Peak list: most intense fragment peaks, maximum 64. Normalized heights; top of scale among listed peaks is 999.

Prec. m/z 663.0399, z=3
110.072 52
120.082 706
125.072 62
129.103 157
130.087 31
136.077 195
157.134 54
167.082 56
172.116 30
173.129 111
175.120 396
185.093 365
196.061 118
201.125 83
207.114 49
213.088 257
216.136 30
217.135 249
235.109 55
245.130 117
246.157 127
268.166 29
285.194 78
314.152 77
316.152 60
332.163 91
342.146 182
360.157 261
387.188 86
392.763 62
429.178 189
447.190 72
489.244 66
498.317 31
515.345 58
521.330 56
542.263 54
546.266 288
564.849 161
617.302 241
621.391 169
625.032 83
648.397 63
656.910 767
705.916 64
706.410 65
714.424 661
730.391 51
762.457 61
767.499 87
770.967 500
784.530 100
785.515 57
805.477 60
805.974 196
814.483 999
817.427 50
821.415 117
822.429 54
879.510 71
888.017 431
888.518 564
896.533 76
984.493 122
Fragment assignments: 120.082 = imm(F); 173.129 = int. SL-CO; 175.120 = y1+; 185.093 = a2+; 201.125 = int. SL; 207.114 = int. FS-CO; 213.088 = b2+; 216.136 = int. SK; 217.135 = int. PF-CO; 235.109 = int. FS; 245.130 = int. PF; 316.152 = int. SLD; 332.163 = a3+; 342.146 = b3-H2O+; 360.157 = b3+; 387.188 = int. SLDA; 392.763 = y7++; 429.178 = b4-H2O+; 447.190 = b4+; 498.317 = y4-NH3+; 515.345 = y4+; 521.330 = y9++; 542.263 = b5-H2O+; 564.849 = y10++; 621.391 = y11++; 648.397 = y12-NH3++; 656.910 = y12++; 705.916 = y13-NH3++; 714.424 = y13++; 762.457 = y14-NH3++; 767.499 = y7-NH3+; 770.967 = y14++; 805.477 = y15-H2O++; 805.974 = y15-NH3++; 814.483 = y15++; 879.510 = y16-NH3++; 888.017 = y16++; 888.518 = y16++ 13C; 896.533 = y8-NH3+
Top candidate: DPFSLDALSKEGIVALRR
Chance of being right: 99%
Close rivals: none in contention
Elemental formula: C88H147N25O27; Precursor error: +4.0 ppm; Matched intensity: 78%; Protein match: T-complex protein 1 subunit zeta (CCT6A, P40227); Measured neutral mass: 1986.098 Da

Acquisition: In terms of species, the sample is from Homo sapiens. Fragmentation: HCD.